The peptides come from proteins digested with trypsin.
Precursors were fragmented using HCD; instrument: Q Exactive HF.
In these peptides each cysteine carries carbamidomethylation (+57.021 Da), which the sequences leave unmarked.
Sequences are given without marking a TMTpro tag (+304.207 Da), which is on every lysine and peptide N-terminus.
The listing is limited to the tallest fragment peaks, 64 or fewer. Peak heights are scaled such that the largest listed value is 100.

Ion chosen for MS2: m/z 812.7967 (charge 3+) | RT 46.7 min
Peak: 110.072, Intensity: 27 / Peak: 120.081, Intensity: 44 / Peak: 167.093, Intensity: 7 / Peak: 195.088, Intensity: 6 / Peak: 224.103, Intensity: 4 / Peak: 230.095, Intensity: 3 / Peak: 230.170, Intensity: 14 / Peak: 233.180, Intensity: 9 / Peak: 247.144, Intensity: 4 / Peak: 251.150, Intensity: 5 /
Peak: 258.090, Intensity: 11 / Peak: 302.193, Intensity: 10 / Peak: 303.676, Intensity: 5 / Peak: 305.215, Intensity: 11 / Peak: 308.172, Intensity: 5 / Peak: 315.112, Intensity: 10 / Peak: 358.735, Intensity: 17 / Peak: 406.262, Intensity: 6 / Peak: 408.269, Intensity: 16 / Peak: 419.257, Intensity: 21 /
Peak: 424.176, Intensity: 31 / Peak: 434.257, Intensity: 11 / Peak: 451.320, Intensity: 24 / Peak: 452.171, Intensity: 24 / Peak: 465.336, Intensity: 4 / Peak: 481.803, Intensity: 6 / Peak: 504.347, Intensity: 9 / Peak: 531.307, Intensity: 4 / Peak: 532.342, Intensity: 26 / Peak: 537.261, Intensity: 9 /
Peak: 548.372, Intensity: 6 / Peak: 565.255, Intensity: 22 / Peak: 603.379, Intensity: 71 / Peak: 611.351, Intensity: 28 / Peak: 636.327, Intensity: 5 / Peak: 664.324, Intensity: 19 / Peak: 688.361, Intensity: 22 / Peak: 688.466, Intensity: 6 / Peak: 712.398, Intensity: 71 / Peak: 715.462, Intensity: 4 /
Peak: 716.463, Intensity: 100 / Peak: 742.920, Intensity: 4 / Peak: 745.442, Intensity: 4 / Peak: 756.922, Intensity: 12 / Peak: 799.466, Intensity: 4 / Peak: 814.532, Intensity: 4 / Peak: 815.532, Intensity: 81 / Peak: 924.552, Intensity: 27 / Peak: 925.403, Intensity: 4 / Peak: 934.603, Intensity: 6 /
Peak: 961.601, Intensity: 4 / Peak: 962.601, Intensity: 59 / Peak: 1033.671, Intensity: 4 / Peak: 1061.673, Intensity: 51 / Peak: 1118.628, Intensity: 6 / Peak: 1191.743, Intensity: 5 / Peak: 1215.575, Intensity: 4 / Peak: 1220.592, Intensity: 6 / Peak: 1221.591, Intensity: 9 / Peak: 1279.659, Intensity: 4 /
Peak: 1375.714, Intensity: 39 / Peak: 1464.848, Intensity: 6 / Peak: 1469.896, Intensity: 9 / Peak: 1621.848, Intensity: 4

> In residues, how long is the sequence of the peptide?
16 residues.

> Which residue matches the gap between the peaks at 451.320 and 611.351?
The gap equals 160.031 and corresponds to cysteine (C) with carbamidomethylation, which has a residue mass of 160.031.

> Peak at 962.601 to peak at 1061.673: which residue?
The two peaks differ by 99.072; this matches valine (V), residue mass 99.068.

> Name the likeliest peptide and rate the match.
NIAIVFVPCGHLVTCK
P(correct): 0.99

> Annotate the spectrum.
| m/z | ion |
|---|---|
| 110.072 | imm(H) |
| 120.081 | imm(F) |
| 167.093 | int(GH-CO) |
| 195.088 | int(GH) |
| 230.095 | int(PC-CO) |
| 247.144 | int(VF) |
| 251.150 | int(HL) |
| 258.090 | int(PC) |
| 305.215 | intact tag |
| 308.172 | int(GHL) |
| 315.112 | int(PCG) |
| 419.257 | b1 |
| 451.320 | y1 |
| 452.171 | int(PCGH) |
| 504.347 | a2 |
| 531.307 | y6++ |
| 532.342 | b2 |
| 565.255 | int(PCGHL) |
| 603.379 | b3 |
| 611.351 | y2 |
| 664.324 | int(PCGHLV) |
| 688.361 | y9++ |
| 688.466 | a4 |
| 712.398 | y3 |
| 716.463 | b4 |
| 756.922 | b11++ |
| 815.532 | b5 |
| 924.552 | y5 |
| 934.603 | a6 |
| 962.601 | b6 |
| 1033.671 | a7 |
| 1061.673 | b7 |
| 1118.628 | y7 |
| 1375.714 | y9 |
| 1621.848 | y11 |